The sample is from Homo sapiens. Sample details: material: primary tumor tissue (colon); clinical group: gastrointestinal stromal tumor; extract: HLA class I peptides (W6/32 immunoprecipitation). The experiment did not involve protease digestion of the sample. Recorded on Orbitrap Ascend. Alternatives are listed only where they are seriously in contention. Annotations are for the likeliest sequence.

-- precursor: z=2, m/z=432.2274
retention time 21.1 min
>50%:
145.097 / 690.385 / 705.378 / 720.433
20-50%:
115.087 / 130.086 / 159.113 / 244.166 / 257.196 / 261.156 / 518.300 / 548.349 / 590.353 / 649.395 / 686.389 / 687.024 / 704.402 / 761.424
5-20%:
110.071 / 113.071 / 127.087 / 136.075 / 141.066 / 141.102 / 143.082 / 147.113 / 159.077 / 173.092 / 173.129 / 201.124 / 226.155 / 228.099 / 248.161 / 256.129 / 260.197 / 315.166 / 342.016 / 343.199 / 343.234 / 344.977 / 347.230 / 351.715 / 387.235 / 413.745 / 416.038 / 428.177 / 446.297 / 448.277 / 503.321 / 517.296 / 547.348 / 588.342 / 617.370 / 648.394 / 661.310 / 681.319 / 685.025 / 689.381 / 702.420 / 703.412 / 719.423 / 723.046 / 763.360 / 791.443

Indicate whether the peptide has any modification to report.
No, there is none to report.

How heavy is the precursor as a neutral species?
862.440 Da, i.e. (m/z − 1.00728) × 2.

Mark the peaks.
- y1, 147.11
- y2, 260.20
- y4, 446.30
- y5, 503.32
- y6, 590.35
- y7, 705.38
- b2, 159.08
- y1-NH3, 130.09
- b2-H2O, 141.07

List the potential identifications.
GTDSGSVLK
Conf.: firm

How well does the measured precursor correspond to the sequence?
Using the theoretical m/z of 432.2271, one obtains an error of +0.7 ppm.

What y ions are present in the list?
y1, y2, y4, y5, y6 and y7.